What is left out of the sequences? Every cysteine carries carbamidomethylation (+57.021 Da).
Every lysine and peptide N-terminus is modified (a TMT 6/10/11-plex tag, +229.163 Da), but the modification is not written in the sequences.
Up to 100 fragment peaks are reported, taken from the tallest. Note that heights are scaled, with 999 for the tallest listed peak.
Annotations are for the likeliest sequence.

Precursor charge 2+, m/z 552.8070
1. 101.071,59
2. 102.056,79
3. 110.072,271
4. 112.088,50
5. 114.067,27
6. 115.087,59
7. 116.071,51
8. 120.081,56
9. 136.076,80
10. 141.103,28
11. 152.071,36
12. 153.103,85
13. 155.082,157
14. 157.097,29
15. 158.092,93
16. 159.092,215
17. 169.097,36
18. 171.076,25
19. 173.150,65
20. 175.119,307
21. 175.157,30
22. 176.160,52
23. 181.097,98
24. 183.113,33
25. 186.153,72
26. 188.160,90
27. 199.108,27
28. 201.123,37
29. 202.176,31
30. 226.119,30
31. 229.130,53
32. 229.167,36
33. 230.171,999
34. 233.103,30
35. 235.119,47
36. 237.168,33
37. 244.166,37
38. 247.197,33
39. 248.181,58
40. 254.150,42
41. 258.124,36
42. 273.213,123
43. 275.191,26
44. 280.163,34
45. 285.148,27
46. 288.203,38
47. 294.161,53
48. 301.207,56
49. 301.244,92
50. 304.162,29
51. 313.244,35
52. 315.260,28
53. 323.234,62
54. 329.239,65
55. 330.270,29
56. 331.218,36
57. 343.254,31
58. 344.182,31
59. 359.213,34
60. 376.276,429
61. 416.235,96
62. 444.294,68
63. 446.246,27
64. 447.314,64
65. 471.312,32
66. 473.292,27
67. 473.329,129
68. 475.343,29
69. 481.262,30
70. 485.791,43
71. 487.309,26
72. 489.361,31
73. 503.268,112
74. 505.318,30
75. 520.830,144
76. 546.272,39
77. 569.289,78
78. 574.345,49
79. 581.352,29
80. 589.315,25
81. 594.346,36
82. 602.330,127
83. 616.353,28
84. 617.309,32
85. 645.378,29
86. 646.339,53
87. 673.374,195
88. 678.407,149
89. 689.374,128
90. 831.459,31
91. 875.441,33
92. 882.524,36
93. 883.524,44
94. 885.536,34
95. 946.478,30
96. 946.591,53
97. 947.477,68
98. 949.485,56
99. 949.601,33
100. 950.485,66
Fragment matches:
m/z 175.12: y1 +R
m/z 689.37: y6
m/z 301.21: b1 +A
m/z 416.24: b2 +D
m/z 503.27: b3 +S
m/z 602.33: b4 +V
m/z 673.37: b5 +A
m/z 158.09: y1-NH3
m/z 229.13: y2-NH3
m/z 273.21: a1
m/z 574.35: a4
m/z 645.38: a5
m/z 112.09: immonium R-NH3
m/z 159.09: immonium W
m/z 230.17: tag ion
Call: ADSVAWAR
ID confidence: secure
PTMs: only the fixed ones | Elemental formula: C46[13C]4H78N13[15N]O14 | Theoretical neutral mass: 1103.5926 Da | Mass error: +6.2 ppm | Matched intensity: 36% | Backbone bonds with an ion: 6 of 7 | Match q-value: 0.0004 | Protein's organism: Mus musculus | Observed mass: 1103.599 Da

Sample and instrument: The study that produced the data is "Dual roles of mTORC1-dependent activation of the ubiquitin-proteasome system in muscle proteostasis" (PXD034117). The sample analysed here came from Mus musculus. Recorded for this sample: material: skeletal muscle. The peptides come from proteins digested with trypsin. For these measurements the instrument was Q Exactive HF.